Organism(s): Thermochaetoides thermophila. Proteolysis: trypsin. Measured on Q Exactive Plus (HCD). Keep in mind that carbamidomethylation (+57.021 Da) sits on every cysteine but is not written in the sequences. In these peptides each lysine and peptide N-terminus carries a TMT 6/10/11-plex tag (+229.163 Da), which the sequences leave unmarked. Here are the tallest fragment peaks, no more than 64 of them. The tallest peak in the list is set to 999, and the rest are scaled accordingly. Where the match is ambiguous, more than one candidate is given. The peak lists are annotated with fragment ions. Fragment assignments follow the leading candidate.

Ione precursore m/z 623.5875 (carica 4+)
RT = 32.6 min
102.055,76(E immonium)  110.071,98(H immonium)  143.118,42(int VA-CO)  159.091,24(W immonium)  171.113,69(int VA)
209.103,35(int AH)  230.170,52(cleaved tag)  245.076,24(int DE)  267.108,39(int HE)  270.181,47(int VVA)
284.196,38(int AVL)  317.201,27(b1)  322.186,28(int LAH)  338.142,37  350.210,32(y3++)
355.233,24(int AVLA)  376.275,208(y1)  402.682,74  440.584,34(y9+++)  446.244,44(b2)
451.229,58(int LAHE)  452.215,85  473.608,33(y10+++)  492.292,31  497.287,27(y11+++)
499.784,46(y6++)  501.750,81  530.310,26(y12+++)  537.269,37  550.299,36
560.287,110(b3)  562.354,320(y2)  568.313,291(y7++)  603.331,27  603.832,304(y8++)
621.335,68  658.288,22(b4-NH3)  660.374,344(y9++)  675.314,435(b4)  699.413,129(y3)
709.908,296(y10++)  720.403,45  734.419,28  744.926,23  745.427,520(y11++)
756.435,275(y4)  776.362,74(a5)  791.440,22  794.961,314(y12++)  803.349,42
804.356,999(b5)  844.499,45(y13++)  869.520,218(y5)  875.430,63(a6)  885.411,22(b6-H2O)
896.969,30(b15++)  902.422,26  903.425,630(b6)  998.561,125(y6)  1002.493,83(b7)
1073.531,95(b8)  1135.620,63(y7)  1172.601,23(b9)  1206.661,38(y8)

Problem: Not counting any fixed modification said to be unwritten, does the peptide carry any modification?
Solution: No modification to report.

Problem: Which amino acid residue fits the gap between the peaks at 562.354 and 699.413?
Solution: A difference of 137.059 is observed; it matches histidine (H), residue mass 137.059.

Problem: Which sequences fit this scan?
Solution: SENDEVVAVLAHELGHWK (confidence 0.99)